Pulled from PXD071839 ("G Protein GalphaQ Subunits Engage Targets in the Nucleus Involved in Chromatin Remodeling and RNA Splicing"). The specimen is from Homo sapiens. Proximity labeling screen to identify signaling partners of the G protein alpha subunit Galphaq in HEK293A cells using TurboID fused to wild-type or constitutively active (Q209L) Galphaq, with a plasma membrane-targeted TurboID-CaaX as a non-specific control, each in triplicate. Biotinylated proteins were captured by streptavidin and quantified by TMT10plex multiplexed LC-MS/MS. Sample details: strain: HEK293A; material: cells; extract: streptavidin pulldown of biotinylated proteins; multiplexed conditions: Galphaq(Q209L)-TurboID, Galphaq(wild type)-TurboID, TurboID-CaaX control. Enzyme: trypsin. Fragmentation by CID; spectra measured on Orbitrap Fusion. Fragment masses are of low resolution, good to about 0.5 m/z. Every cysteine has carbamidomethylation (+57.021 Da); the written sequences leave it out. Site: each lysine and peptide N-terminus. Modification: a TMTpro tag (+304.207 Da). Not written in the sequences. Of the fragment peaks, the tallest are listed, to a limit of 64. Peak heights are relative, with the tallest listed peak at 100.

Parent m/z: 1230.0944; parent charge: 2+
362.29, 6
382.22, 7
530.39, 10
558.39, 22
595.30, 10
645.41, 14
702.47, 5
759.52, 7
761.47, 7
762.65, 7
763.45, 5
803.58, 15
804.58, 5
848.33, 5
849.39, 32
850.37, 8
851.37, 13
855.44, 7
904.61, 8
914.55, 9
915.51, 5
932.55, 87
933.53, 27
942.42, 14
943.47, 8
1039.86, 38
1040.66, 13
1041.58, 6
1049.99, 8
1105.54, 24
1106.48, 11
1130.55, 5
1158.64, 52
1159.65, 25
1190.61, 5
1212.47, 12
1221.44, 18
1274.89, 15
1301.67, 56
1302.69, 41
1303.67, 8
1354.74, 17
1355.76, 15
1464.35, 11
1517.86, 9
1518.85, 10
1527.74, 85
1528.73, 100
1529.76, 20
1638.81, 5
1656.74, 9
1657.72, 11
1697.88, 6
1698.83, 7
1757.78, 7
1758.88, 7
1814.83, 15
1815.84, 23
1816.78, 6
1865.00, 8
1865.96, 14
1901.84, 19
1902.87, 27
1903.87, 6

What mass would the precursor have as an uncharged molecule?
First m/z − 1.00728, then × 2: 2458.174 Da.

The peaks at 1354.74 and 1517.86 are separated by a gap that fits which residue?
The two peaks differ by 163.12; this matches tyrosine (Y), residue mass 163.06.

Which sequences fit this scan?
GPVSGTEPEPVYSMEAADYR - 0.99

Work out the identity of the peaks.
y5 at 595.30; y7 at 855.44; y8 at 942.42; y9 at 1105.54; y11 at 1301.67; y13 at 1527.74; y14 at 1656.74; y15 at 1757.78; y16 at 1814.83; y17 at 1901.84; b1 at 362.29; b3 at 558.39; b4 at 645.41; b5 at 702.47; b6 at 803.58; b7 at 932.55; b9 at 1158.64; b11 at 1354.74; b12 at 1517.86; b15 at 1865.00; y14-H2O at 1638.81; b7-H2O at 914.55; a3 at 530.39; a7 at 904.61; a9 at 1130.55; precursor-H2O^2+ at 1221.44; b6 iso1 at 804.58; b7 iso1 at 933.53; y8 iso1 at 943.47; y9 iso1 at 1106.48; b9 iso1 at 1159.65; y11 iso1 at 1302.69; b11 iso1 at 1355.76; y13 iso1 at 1528.73; y14 iso1 at 1657.72; y15 iso1 at 1758.88; y17 iso1 at 1902.87

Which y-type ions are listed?
y5, y7, y8, y9, y11, y13, y14, y15, y16 and y17.

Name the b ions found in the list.
b1, b3, b4, b5, b6, b7, b9, b11, b12 and b15.